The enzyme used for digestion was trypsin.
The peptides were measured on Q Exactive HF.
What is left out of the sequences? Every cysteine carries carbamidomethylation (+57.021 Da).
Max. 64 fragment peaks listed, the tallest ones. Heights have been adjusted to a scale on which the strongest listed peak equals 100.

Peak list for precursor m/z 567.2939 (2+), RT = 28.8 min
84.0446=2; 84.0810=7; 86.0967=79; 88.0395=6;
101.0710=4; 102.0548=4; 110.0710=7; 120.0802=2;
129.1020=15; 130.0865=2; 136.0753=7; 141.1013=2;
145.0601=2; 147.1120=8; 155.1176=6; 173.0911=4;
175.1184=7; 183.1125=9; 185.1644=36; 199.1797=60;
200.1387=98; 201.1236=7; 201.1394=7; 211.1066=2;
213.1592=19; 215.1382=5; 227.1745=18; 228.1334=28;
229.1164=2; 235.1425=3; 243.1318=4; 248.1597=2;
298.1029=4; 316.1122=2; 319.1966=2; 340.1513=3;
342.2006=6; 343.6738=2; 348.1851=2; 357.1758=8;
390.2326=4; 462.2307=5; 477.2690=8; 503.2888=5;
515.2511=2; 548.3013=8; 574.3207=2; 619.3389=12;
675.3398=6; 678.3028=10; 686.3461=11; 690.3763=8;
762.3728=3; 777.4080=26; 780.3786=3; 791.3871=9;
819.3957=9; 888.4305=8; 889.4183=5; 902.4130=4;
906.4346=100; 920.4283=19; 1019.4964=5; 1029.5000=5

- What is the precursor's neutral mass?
  1132.573 Da, where the mass equals 2 times (m/z − 1.00728).

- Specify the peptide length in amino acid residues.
  The peptide is 12 residues long.

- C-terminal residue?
  K (lysine).

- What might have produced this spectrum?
  1. NIESAAASAATK (very high, 99%)

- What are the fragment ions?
  147.1120  y1 +K
248.1597  y2 +T
319.1966  y3 +A
390.2326  y4 +A
477.2690  y5 +S
548.3013  y6 +A
619.3389  y7 +A
690.3763  y8 +A
777.4080  y9 +S
228.1334  b2 +NI
357.1758  b3 +E
129.1020  y1-H2O
130.0865  y1-NH3
889.4183  y10-NH3
211.1066  b2-NH3
340.1513  b3-NH3
200.1387  a2
173.0911  internal AT
215.1382  internal IE-CO
243.1318  internal IE
84.0446  E-H2O immonium
84.0810  K-NH3 immonium
86.0967  L/I immonium
102.0548  E immonium
Apparently also in the isolation window: LISGSGDNTLR, charge 2, m/z 566.80; its peaks: y1 175.1184, b2 227.1745, y4 503.2888, y6 675.3398, y7 762.3728, y8 819.3957